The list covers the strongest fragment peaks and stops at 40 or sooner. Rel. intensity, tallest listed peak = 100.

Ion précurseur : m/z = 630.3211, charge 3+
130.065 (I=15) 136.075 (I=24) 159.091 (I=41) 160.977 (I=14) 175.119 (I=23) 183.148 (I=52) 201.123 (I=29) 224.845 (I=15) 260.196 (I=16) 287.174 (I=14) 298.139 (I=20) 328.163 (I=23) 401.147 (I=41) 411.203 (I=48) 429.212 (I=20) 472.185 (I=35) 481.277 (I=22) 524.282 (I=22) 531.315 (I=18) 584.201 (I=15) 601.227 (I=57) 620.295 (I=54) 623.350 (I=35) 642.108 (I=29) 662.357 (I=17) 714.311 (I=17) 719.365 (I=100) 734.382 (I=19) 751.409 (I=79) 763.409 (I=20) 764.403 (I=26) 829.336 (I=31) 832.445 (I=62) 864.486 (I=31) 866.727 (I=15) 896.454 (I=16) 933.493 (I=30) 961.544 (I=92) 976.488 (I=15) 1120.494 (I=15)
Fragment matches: {"y1 +R": 175.12, "y5": 623.35, "y6 +Q": 751.41, "y7 +I": 864.49, "y8 +P": 961.54, "y8++": 481.28, "b3 +[Delta:H(2)C(2)]-MEN": 401.15, "b4 +A": 472.19, "b5 +E": 601.23, "b6 +L": 714.31, "b7 +D": 829.34, "y6-NH3": 734.38, "b5-NH3": 584.20}
Peptide: [Delta:H(2)C(2)]-MENAELDVPIQSIFTR
Est. probability: 85%
PTMs: an acetaldehyde adduct on the N-terminus; Calculated monoisotopic mass: 1887.9400 Da; Error: +0.8 ppm; Matched intensity: 39%; Cleavages seen: 10 of 15; Measured neutral mass: 1887.941 Da; Order taken from the database: M1-N3, S12-T15

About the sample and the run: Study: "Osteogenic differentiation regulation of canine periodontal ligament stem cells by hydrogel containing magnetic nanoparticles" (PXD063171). Source organism: Canis lupus lupus. Conditions of this sample: material: periodontal ligament stem cells. The proteins underwent trypsin digestion. Source instrument: Q Exactive.